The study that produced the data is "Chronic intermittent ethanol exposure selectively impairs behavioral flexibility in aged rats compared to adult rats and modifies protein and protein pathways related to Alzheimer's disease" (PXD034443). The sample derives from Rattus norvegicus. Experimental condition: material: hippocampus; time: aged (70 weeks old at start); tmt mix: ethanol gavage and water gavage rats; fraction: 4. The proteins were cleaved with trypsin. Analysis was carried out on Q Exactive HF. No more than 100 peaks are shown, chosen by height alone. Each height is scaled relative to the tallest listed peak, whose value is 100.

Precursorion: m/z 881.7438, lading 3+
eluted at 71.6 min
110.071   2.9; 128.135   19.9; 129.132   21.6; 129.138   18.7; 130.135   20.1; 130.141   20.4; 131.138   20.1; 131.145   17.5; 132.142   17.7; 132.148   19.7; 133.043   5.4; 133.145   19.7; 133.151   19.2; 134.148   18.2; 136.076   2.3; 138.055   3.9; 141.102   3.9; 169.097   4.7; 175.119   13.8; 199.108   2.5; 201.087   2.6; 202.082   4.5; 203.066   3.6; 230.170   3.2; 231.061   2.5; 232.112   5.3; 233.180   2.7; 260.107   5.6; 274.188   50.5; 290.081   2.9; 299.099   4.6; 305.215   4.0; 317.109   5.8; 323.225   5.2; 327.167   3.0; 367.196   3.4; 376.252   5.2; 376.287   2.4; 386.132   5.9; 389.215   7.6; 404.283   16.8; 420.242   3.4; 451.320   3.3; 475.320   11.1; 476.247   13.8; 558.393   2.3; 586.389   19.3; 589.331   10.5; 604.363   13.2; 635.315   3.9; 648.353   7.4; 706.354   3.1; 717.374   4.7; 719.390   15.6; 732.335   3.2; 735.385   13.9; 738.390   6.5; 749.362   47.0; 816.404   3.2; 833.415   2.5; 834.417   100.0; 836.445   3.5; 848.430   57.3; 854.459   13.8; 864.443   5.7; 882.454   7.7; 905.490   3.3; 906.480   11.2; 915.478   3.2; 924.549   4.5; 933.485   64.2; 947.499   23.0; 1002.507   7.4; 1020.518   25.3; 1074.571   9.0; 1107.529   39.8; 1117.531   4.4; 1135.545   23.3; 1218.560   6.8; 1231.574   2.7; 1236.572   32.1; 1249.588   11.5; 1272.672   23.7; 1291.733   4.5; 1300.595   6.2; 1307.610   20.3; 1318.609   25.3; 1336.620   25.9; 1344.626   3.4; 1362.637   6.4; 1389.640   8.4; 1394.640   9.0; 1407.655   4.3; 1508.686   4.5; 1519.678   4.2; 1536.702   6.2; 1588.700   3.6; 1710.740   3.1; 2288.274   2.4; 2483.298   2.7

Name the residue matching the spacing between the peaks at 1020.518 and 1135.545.
The interval measures 115.027 and matches aspartate (D), residue mass 115.027.

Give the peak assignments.
* 175.119 = y_1+
* 274.188 = y_2+
* 389.215 = y_3+
* 476.247 = y_4+
* 589.331 = y_5+
* 749.362 = y_6+
* 848.430 = y_7+
* 947.499 = y_8+
* 1107.529 = y_9+
* 1236.572 = y_10+
* 1307.610 = y_11+
* 1394.640 = y_12+
* 1508.686 = y_13+
* 1710.740 = y_15+
* 404.283 = b_1+
* 475.320 = b_2+
* 604.363 = b_3+
* 719.390 = b_4+
* 834.417 = b_5+
* 933.485 = b_6+
* 1020.518 = b_7+
* 1135.545 = b_8+
* 1249.588 = b_9+
* 1336.620 = b_10+
* 1407.655 = b_11+
* 1536.702 = b_12+
* 732.335 = y_6-NH3+
* 1218.560 = y_10-H2O+
* 816.404 = b_5-H2O+
* 915.478 = b_6-H2O+
* 1002.507 = b_7-H2O+
* 1117.531 = b_8-H2O+
* 1231.574 = b_9-H2O+
* 1318.609 = b_10-H2O+
* 1389.640 = b_11-H2O+
* 1519.678 = b_12-NH3+
* 376.287 = a_1+
* 905.490 = a_6+
* 201.087 = internal AE
* 202.082 = internal NS
* 203.066 = internal SD
* 231.061 = internal DD
* 232.112 = internal C[Carbamidomethyl]V-CO
* 260.107 = internal C[Carbamidomethyl]V
* 290.081 = internal EC[Carbamidomethyl]
* 299.099 = internal SDN-H2O
* 317.109 = internal SDN
* 133.043 = imm C(cam)
* 305.215 = intact tag
* 128.135 = reporter
* 129.132 = reporter
* 129.138 = reporter
* 130.135 = reporter
* 130.141 = reporter
* 131.138 = reporter
* 131.145 = reporter
* 132.142 = reporter
* 132.148 = reporter
* 133.145 = reporter
* 133.151 = reporter
* 134.148 = reporter

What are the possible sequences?
[TMTpro]-VAEDDVSDNSAEC[Carbamidomethyl]VVC[Carbamidomethyl]LSDVR
Assignment confidence: 99%
Other possibilities: none in contention

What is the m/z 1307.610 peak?
m/z 1307.610: y_11+, the last 11 residues (AECVVCLSDVR), charge 1+.